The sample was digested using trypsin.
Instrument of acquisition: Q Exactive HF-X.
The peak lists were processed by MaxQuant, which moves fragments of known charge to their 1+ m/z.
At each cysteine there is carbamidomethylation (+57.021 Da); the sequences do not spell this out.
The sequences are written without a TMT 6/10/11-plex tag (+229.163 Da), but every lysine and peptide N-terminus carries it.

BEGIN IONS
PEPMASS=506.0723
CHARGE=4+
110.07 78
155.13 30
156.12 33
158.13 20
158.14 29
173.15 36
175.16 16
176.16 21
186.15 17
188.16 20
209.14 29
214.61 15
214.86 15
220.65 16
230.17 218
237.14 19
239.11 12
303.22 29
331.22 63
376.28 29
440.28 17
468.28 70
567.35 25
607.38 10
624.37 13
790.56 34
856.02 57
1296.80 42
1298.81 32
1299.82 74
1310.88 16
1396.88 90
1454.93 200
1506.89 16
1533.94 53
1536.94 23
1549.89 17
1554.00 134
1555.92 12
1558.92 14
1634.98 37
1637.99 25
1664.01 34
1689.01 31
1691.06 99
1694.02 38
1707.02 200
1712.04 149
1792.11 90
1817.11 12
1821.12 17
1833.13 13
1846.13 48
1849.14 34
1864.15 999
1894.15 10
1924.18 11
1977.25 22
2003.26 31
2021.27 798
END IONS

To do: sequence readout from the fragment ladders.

Neutral mass 2020.260 Da (precursor m/z 506.0723, 4+).

We read the y series from the C-terminus, starting from water plus a proton (19.018):
y1 376.28: +357.26 = K(+229.16)
y3 790.56: +414.28 = tentatively G + K(+229.16), order unknown
y5 1310.88: +520.32 = tentatively K(+229.16) + Y, order unknown
y7 1454.93: +144.05 = tentatively G + S, order unknown
y8 1554.00: +99.07 = V
y9 1691.06: +137.06 = H
Last y -> MH+ (whole peptide): 330.21 = T with the terminal +229.16

The b-ion series, read from the N-terminus, with a start of 1.007 (one proton):
b1 331.22: +330.21 = T with the terminal +229.16
b2 468.28: +137.06 = H
b3 567.35: +99.07 = V
b4 624.37: +57.02 = G

Given the precursor mass, the b ion at 624.37 and the y ion at 1310.88 break bonds that are 87.02 apart: S

Partial sequence: THVGS[gap 520.32][gap 414.28]K.

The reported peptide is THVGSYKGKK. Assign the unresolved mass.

- YK(+229.16): calculated 520.321, observed 520.32
- GK(+229.16): calculated 414.279, observed 414.28
Whole peptide: calculated 2020.260 Da, measured 2020.260.

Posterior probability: 0.99
Fragment matches:
ion	m/z
H immonium	110.07
cleaved tag	230.17
a1	303.22
b1	331.22
y1	376.28
a2	440.28
b2	468.28
b3	567.35
b4	624.37
y3	790.56
y5	1310.88
y7	1454.93
y8	1554.00
y9	1691.06
parent	2021.27